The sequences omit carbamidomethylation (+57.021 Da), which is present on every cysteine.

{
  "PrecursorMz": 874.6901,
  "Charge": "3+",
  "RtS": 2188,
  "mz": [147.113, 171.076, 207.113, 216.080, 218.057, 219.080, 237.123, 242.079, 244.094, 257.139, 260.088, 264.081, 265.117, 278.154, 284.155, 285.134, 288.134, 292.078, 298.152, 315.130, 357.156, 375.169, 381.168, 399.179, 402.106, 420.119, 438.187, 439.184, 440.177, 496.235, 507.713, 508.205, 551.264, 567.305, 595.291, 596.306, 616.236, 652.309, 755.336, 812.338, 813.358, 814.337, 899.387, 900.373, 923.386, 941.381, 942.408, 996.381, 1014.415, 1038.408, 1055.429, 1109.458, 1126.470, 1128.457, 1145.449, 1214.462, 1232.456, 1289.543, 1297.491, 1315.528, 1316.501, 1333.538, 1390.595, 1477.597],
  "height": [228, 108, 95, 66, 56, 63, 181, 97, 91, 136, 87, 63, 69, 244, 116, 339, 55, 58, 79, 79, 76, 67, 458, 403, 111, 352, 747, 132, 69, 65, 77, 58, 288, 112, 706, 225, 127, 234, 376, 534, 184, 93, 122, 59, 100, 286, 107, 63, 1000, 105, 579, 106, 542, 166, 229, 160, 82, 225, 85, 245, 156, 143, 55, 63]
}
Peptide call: HFNPVCGSDMSTYANECTLCMK
Conf.: almost certain
Modifications: only the fixed ones
Chemical formula: C107H164N30O37S5
Matched intensity: 85%
Source protein: Serine protease inhibitor Kazal-type 2 (SPINK2, P20155)
Species: Homo sapiens
Precursor neutral mass: 2621.048 Da
Order taken from the database: H1-F2, E16-C17
Assigned peaks:
1014.415: b9
438.187: y3
595.291: b5
1055.429: y8
1126.470: y9
812.338: b7
381.168: b3-H2O
399.179: b3
755.336: b6
420.119: internal-CGSD
285.134: b2
551.264: y4
941.381: y7
1315.528: b12-H2O
278.154: y2
652.309: y5
1145.449: b10
147.113: y1
1289.543: y10
237.123: internal-TY-CO
1214.462: b11-H2O
1316.501: b12-NH3
1333.538: b12
257.139: a2
616.236: internal-PVCGSD
899.387: b8
567.305: a5
1109.458: y9-NH3
1038.408: y8-NH3
923.386: y7-H2O
242.079: internal-GSD-H2O
244.094: internal-NE
260.088: internal-GSD
315.130: internal-ANE
298.152: b5^2
507.713: b9^2
357.156: internal-PVC
265.117: internal-TY
375.169: internal-CTL
496.235: b4
219.080: internal-MS
1477.597: y12
996.381: b9-H2O
264.081: internal-CM-CO
292.078: internal-CM
218.057: internal-CG
1390.595: y11

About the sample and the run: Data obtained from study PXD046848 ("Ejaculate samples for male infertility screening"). Sample organism: Homo sapiens. Experimental condition: material: whole ejaculate; clinical group: healthy normozoospermic fertile. The protein sample was treated with trypsin for digestion. The mass spectrometer used for acquisition was Q Exactive HF.